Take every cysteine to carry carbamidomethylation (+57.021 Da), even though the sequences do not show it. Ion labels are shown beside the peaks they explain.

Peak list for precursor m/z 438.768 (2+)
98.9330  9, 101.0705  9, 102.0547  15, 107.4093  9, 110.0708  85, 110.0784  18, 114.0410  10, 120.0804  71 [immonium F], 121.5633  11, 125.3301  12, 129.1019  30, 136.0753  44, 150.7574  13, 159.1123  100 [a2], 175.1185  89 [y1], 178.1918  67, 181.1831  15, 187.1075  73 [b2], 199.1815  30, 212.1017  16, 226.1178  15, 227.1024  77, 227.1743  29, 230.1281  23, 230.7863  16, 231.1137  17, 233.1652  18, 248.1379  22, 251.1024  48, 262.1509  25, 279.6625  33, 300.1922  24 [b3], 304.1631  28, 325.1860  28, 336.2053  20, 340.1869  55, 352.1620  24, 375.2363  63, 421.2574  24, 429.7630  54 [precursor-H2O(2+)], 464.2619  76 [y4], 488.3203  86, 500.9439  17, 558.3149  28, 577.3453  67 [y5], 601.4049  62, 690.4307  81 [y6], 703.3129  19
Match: SVLLAAFR, fairly confident
Matched intensity: 35%; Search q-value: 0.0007; From protein: A-kinase anchor protein 9 (AKAP9, Q99996); Location: 3039-3046; Taxon: Homo sapiens; Precursor neutral mass: 875.521 Da; Order taken from the database: S1-V2, A5-F7

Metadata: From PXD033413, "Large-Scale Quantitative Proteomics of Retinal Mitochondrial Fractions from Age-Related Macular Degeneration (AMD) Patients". Sample origin: Homo sapiens. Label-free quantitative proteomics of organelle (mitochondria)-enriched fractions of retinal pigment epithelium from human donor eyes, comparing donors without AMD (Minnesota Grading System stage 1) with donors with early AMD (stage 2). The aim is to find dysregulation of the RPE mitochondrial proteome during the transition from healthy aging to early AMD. The sample: material: retinal pigment epithelium, organelle-enriched fraction; clinical group: no AMD (Minnesota Grading System stage 1). Cleavage enzyme: trypsin. Spectrometer: Orbitrap Fusion Lumos.